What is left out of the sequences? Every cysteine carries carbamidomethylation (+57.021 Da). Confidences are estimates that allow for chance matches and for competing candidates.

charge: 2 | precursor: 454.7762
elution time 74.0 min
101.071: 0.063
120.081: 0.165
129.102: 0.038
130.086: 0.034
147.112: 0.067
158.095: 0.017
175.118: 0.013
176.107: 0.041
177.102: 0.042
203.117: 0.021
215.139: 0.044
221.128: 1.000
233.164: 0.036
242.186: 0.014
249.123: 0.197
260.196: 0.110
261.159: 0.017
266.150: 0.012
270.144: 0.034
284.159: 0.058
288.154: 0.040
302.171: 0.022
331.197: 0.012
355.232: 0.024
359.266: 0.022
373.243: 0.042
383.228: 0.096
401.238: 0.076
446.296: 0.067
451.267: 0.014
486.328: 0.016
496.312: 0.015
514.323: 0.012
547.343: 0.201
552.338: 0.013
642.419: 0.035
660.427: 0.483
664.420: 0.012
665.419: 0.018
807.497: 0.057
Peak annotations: y1 +K = 147.112, y2 +I = 260.196, y3 +V = 359.266, y4 +S = 446.296, y5 +T = 547.343, y6 +L = 660.427, y7 +F = 807.497, b2 +TF = 249.123, y1-18 = 129.102, y1-17 = 130.086, y2-18 = 242.186, y4-17(2+) = 215.139, y6-18 = 642.419, a2 = 221.128, int. FL-28 = 233.164, int. FL = 261.159, int. TSV-18 = 270.144, int. LTS-18 = 284.159, int. TSV = 288.154, int. LTS = 302.171, int. LTSV = 401.238, imm(F) = 120.081
Rank 1: TFLTSVIK [0.99]
Modifications: none
Mass error: -0.0 ppm
Matched intensity: 85%
Bonds covered: 7 of 7
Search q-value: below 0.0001
Measured neutral mass: 907.538 Da
Stretches of unproven order: none

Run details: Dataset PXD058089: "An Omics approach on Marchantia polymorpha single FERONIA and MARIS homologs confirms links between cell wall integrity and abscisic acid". Derived from Marchantia polymorpha. Sample details: run type: fraction series; material: thallus with rhizoids; pooled conditions: Tak-1, Tak-2, Mpfer-1, Mpmri-1; extract: strong cation exchange fractionation; fraction: SCX fraction 8. Protease used: trypsin. Acquired on Q Exactive Plus with HCD.